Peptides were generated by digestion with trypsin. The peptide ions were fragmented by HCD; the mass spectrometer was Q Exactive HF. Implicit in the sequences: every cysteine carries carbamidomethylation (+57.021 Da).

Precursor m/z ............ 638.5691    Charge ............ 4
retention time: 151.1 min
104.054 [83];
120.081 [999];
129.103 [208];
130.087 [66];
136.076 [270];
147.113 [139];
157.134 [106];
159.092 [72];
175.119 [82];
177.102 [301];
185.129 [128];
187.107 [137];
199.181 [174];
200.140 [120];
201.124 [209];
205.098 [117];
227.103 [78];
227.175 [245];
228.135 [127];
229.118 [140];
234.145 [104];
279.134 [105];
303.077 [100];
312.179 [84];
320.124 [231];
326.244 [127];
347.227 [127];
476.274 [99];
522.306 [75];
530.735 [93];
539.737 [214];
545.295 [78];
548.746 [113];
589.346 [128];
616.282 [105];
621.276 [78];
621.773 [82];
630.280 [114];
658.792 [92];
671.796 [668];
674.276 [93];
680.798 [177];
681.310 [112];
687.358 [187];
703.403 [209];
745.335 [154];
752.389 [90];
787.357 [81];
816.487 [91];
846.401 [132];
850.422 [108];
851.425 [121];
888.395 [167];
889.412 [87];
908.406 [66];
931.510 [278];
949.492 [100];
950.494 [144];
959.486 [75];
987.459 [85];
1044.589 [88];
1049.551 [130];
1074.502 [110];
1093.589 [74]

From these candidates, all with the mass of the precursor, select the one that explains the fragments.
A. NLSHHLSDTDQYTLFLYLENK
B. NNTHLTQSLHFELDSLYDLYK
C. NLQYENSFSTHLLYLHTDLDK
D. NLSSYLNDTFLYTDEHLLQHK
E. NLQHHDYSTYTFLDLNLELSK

E, i.e. NLQHHDYSTYTFLDLNLELSK. A count of matched b and y ions gives 2 for A, 1 for B, 2 for C, 2 for D and 15 for E.

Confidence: 99%
Fragment assignments: immonium F 120.081, b11-H2O²⁺ 671.796, y8 931.510, immonium Y 136.076, b9-H2O²⁺ 539.737, y6 703.403, LS internal 201.124, y1-H2O 129.103, b11²⁺ 680.798, b6 745.335, LD internal 229.118, y1 147.113, y5 589.346, b2 228.135, y3 347.227, a2 200.140, b10²⁺ 630.280, b9²⁺ 548.746, y2 234.145, y4 476.274, y7 816.487, y9 1044.589, b10-NH3²⁺ 621.773, b10-H2O²⁺ 621.276, y1-NH3 130.087, b7 908.406